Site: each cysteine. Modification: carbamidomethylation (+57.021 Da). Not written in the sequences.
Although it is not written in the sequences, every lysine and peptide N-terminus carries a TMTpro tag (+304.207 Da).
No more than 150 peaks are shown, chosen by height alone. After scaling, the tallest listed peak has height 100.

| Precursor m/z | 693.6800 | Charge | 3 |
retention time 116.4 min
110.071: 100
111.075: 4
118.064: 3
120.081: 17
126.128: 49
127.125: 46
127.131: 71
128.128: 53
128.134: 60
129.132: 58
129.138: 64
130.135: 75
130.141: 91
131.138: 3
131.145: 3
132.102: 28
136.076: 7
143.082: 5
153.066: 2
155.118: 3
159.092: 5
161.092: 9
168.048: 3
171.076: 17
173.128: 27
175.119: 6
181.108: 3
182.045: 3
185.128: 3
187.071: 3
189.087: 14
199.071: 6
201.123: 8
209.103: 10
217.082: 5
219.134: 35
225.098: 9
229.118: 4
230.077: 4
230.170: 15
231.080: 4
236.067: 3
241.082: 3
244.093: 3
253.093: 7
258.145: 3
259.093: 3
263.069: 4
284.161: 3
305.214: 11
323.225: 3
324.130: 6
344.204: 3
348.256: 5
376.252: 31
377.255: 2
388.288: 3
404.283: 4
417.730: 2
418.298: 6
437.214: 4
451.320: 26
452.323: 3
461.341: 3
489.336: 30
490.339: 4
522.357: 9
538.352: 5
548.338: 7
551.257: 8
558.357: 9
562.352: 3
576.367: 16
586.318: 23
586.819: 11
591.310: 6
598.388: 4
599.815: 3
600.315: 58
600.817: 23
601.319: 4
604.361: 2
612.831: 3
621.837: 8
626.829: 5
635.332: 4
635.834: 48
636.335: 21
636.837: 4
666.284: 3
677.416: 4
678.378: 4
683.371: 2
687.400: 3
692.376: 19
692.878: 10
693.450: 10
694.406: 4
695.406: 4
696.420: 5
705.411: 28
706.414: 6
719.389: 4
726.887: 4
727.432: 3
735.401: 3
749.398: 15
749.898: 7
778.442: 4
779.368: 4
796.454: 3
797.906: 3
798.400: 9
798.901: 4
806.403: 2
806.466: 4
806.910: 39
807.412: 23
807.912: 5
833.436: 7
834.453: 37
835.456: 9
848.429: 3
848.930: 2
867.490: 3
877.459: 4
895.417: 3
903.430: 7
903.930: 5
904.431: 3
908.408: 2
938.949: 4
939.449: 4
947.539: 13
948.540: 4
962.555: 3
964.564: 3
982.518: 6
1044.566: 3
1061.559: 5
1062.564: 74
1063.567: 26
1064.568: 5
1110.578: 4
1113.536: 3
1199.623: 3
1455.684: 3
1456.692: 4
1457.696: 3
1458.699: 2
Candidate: AISEELDHALNDM[+15.9949]TSI
Estimated probability: 99%
Chemical formula: C81[13C]7H144N20[15N]2O33S
Intensity explained: 76%
Ions assigned:
- y2, 219.134
- b1, 376.252
- b2, 489.336
- b3, 576.367
- b4, 705.411
- b5, 834.453
- b6, 947.539
- b7, 1062.564
- b8, 1199.623
- b8²⁺, 600.315
- b9²⁺, 635.834
- b11²⁺, 749.398
- b12²⁺, 806.910
- y2-H2O, 201.123
- b3-H2O, 558.357
- b4-H2O, 687.400
- b8-H2O²⁺, 591.310
- b9-H2O²⁺, 626.829
- b10-H2O²⁺, 683.371
- b12-H2O²⁺, 797.906
- b12-NH3²⁺, 798.400
- a1, 348.256
- a2, 461.341
- a4, 677.416
- int TS-CO, 161.092
- int TS-H2O, 171.076
- int HA-CO, 181.108
- int AL, 185.128
- int TS, 189.087
- int SE-H2O, 199.071
- int HA, 209.103
- int SE, 217.082
- int DH-CO, 225.098
- int LD, 229.118
- int ND, 230.077
- int EE-H2O, 241.082
- int DH, 253.093
- int EE, 259.093
- int DM[+15.9949], 263.069
- int DHA, 324.130
- int LDHA, 437.214
- immonium H, 110.071
- cleaved tag, 305.214
- tag reporter, 126.128
- tag reporter, 127.125
- tag reporter, 127.131
- tag reporter, 128.128
- tag reporter, 128.134
- tag reporter, 129.132
- tag reporter, 129.138
- tag reporter, 130.135
- tag reporter, 130.141
- tag reporter, 131.138
- tag reporter, 131.145
- immonium H+i, 111.075
- b1+i, 377.255
- b2+i, 490.339
- b8²⁺+i, 600.817
- b8²⁺+2i, 601.319
- b9²⁺+i, 636.335
- b9²⁺+2i, 636.837
- b4+i, 706.414
- b11²⁺+i, 749.898
- b12-NH3²⁺+i, 798.901
- b12²⁺+i, 807.412
- b12²⁺+2i, 807.912
- b5+i, 835.456
- b6+i, 948.540
- b7+i, 1063.567
- b7+2i, 1064.568

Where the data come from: Sample source (organism): Homo sapiens. The digestion used trypsin. How were the spectra acquired? On Orbitrap Exploris 480, using HCD.